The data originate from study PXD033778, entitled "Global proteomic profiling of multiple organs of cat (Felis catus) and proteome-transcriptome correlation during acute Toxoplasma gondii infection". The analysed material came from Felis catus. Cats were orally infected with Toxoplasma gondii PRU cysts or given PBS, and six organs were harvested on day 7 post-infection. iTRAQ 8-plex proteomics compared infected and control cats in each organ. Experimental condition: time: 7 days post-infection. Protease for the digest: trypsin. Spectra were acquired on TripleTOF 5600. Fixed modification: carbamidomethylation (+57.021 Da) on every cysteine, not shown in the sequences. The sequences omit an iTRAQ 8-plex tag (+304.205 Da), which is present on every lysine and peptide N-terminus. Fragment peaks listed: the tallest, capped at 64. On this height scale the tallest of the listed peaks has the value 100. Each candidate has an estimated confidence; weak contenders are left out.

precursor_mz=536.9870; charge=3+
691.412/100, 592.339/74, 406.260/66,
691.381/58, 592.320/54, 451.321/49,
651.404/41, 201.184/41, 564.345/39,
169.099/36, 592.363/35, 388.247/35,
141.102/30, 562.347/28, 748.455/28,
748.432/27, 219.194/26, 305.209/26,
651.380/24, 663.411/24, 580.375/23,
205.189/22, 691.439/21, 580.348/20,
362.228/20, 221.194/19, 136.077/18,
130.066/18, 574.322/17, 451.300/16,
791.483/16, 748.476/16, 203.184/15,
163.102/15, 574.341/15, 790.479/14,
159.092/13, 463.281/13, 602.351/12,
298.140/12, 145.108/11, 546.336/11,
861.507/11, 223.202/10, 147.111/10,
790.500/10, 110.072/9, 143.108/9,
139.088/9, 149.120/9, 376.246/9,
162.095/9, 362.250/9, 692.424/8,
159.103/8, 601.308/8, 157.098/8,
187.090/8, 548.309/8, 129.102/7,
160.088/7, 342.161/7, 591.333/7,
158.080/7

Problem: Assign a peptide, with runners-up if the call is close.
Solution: TWVVAPAEK
Assignment confidence: 99%

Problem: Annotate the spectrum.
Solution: 159.092 = immonium W, 298.140 = int PAE, 406.260 = b_1, 451.321 = y_1, 562.347 = y_2-H2O, 564.345 = a_2, 574.322 = b_2-H2O, 592.339 = b_2, 602.351 = y_8^2, 651.404 = y_3, 663.411 = a_3, 691.412 = b_3, 748.455 = y_4, 790.479 = b_4, 861.507 = b_5